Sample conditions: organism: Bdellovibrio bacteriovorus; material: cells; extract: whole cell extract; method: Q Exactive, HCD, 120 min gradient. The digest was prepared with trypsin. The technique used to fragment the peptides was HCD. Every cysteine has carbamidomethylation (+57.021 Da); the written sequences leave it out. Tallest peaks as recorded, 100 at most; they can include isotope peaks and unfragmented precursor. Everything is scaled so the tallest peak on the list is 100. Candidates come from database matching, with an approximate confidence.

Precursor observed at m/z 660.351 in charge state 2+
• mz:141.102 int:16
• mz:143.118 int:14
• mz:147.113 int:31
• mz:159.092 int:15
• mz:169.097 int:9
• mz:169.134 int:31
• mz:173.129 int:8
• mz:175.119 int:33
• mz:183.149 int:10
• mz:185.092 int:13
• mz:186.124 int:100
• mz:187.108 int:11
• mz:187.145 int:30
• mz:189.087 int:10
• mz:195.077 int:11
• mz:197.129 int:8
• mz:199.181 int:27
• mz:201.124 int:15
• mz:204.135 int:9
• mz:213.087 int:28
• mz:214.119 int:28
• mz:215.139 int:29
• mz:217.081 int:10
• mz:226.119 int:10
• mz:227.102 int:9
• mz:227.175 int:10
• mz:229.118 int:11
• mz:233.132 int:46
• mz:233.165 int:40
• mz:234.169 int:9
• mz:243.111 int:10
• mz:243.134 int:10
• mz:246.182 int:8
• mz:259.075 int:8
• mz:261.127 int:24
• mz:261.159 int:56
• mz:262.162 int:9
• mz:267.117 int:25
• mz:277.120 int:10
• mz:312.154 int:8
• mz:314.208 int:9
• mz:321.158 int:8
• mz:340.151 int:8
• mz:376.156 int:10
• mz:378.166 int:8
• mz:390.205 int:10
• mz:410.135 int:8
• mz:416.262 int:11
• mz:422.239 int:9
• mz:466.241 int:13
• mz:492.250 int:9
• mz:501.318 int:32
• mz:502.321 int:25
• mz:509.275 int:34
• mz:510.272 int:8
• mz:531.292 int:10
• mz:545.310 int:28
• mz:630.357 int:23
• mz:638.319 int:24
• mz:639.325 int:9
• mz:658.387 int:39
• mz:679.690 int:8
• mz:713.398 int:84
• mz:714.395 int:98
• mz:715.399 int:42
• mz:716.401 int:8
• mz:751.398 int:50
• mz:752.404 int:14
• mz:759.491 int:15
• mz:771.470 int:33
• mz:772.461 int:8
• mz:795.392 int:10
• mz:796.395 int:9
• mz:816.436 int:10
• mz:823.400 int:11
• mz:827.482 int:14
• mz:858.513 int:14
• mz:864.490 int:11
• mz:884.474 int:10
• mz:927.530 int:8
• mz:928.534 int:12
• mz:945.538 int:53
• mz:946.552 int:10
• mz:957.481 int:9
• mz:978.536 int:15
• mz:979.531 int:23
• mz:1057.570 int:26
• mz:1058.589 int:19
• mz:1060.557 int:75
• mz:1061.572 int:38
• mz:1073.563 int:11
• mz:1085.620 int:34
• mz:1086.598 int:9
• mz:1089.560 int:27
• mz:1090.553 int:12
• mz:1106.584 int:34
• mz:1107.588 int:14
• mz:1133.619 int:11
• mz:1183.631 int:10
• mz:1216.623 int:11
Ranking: {"NVQNLLESFQK": 0.99}
Chemical formula: C58H94N16O19
Theoretical neutral mass: 1318.6881 Da
Intensity explained: 20%
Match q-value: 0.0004
Protein's organism: Bdellovibrio bacteriovorus
Residues the ladder does not order: N1-V2, F9-Q10
Peak assignments: 147.113 y1, 422.239 y3, 509.275 y4, 638.319 y5, 751.398 y6, 864.490 y7, 978.536 y8, 1106.584 y9, 214.119 b2, 492.250 y4-17, 1089.560 y9-17, 186.124 a2, 639.325 y5 13C, 752.404 y6 13C, 1107.588 y9 13C
Probably mixed in: IFETIPDINVR (2+, m/z 658.86): 175.119 y1, 261.159 b2, 390.205 b3, 501.318 y4, 713.398 y6, 927.530 y8